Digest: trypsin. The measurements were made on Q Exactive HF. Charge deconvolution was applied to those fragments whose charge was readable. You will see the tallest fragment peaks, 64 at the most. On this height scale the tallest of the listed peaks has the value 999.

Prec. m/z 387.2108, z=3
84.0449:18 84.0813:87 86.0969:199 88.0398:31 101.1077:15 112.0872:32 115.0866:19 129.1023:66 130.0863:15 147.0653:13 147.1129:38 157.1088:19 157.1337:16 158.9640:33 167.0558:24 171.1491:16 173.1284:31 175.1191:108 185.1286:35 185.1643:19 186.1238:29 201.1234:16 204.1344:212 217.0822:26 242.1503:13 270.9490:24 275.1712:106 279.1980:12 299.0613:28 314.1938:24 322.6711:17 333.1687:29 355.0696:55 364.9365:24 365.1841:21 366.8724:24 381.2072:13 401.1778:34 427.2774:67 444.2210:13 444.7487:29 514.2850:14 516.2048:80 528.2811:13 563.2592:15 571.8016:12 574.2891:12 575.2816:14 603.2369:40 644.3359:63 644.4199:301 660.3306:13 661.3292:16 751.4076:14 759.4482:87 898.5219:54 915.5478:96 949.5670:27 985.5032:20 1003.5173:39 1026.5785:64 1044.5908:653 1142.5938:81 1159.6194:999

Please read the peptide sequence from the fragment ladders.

Precursor at m/z 387.2108 and 3+, hence neutral mass 1158.611 Da.

y ladder (C-terminus first), start = water + proton (19.018):
y1 175.1191: +156.1013 = R
y? 644.4199: +469.3008 = an open gap
y? 759.4482: +115.0283 = D
y? 915.5478: +156.0996 = R
y? 1044.5908: +129.0430 = E
Spacing between the final y ion and MH+: 115.03 = D

For the b series, read from the N-terminus and start from a proton (1.007):
b? 401.1778: +400.1705 = an open gap
b? 516.2048: +115.0270 = D
b? 603.2369: +87.0321 = S
b? 985.5032: +382.2663 = an open gap
End of the b ladder to MH+ - H2O: 156.10 = R

The steps fix DERDS<gap 382.2663>R, where a mass stands for residues that they leave open.

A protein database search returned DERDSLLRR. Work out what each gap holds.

382.2663 = LLR (calculated 382.269)
Peptide mass: 1158.611 Da (calculated).

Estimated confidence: 99%
Assignments:
- immonium E-H2O, 84.0449
- immonium L/I, 86.0969
- a1, 88.0398
- immonium R-NH3, 112.0872
- y1-H2O, 157.1088
- int. SL-CO, 173.1284
- y1, 175.1191
- int. SL, 201.1234
- a2, 217.0822
- y4++, 279.1980
- y2-NH3, 314.1938
- prec-H2O+++, 381.2072
- b3, 401.1778
- y3-NH3, 427.2774
- y8-NH3++, 514.2850
- b4, 516.2048
- b5, 603.2369
- y5, 644.4199
- y6, 759.4482
- y7-NH3, 898.5219
- y7, 915.5478
- b8, 985.5032
- y8-H2O, 1026.5785
- y8, 1044.5908
- prec, 1159.6194